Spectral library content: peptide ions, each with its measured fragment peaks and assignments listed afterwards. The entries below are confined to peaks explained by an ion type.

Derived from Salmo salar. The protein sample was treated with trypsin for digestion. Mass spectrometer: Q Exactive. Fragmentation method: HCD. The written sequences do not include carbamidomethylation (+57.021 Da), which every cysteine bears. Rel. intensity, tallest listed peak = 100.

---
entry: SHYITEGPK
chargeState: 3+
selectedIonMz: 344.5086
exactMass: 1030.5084
productMz: [102.055,110.071,127.086,129.102,130.086,136.075,147.112,155.081,225.097,226.154,244.165,301.186,370.150,388.160,412.217,430.228,501.242,531.275]
rel: [35.7,28.2,19.5,44.1,18.0,19.9,28.3,17.9,100.0,17.8,34.6,73.1,9.3,92.8,31.0,28.2,13.5,13.7]
ann: ["imm(E)","imm(H)","internal-GP-CO","y1-H2O","y1-NH3","imm(Y)","y1","internal-GP","b2","y2-H2O","y2","y3","b3-H2O","b3","y4-H2O","y4","b4","y5"]
Certainty: 0.99

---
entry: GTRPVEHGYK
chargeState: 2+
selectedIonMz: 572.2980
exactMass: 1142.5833
productMz: [110.072,112.087,129.102,130.086,136.076,147.113,159.076,195.088,292.166,310.177,315.178,367.199,389.204,408.710,417.715,483.305,499.247,504.257,511.297,563.295,612.347,640.344,749.407,777.398,811.404,829.420,834.416,969.494,997.484]
rel: [32.3,6.6,42.2,18.6,19.2,41.3,3.8,9.1,6.8,22.4,19.3,30.7,40.7,9.0,100.0,7.3,15.8,10.7,7.2,14.4,12.1,35.9,11.1,19.2,4.0,10.3,22.0,8.5,8.4]
ann: ["imm(H)","imm(R-NH3)","y1-H2O","y1-NH3","imm(Y)","y1","b2","internal-HG","y2-H2O","y2","b3","y3","b7++","b8-H2O++","b8++","a5","b9++","y4","b5","prec-H2O++","a6","b6","a7","b7","y7-H2O","y7","b8","a9","b9"]
Certainty: 0.99